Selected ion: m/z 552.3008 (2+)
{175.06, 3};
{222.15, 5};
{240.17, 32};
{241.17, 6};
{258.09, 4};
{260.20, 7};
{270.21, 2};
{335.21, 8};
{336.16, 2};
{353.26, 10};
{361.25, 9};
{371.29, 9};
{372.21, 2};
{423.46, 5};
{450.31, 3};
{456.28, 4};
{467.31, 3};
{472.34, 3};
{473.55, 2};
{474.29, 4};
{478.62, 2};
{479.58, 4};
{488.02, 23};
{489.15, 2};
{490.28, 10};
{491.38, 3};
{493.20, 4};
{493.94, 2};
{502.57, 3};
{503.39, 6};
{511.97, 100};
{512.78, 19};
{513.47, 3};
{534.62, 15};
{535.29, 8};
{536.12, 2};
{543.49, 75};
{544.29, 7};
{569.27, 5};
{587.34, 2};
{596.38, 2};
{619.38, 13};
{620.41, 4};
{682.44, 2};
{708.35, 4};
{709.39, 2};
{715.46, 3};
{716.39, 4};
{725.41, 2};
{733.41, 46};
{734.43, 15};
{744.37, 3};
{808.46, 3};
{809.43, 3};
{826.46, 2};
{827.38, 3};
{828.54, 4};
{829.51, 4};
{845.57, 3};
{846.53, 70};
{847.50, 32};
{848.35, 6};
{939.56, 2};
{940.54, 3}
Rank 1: EKLNEETLK
Confidence: 99%
Not ruled out: none
Monoisotopic mass: 1102.5870 Da
Precursor mass error: +0.0 ppm
Matched intensity: 60%
Bond coverage: 7 of 8
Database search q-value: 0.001
Observed mass: 1102.587 Da
Peaks accounted for: y2 +LK at 260.20, y3 +T at 361.25, y4 +E at 490.28, y5 +E at 619.38, y6 +N at 733.41, y7 +L at 846.53, y8^2+ +K at 488.02, b2 +EK at 258.09, b3 +L at 371.29, y4-H2O at 472.34, y6-NH3 at 716.39, y7-H2O at 828.54, y7-NH3 at 829.51, b2-H2O at 240.17, b3-H2O at 353.26, b4-H2O at 467.31, b5-H2O at 596.38, b6-H2O at 725.41, b7-H2O at 826.46, b7-NH3 at 827.38, b8-H2O at 939.56, b8-NH3 at 940.54, p-H2O^2+ at 543.49, b3 isotope at 372.21, y4 isotope at 491.38, y5 isotope at 620.41, y6 isotope at 734.43, y7 isotope at 847.50

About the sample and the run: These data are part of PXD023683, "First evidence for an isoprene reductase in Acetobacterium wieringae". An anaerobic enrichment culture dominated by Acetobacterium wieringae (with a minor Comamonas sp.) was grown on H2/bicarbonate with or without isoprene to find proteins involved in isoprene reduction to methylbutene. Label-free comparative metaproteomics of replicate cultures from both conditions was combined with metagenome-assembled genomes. Recorded for this sample: organism: enrichment culture (Acetobacterium wieringae and Comamonas sp.); material: cells; medium: H2/bicarbonate minimal medium; treatment: no isoprene; time: 10 days. Proteins were digested with trypsin. Instrument: Orbitrap Fusion Lumos (fragmentation by HCD). Fragment m/z values are accurate only to about 0.5.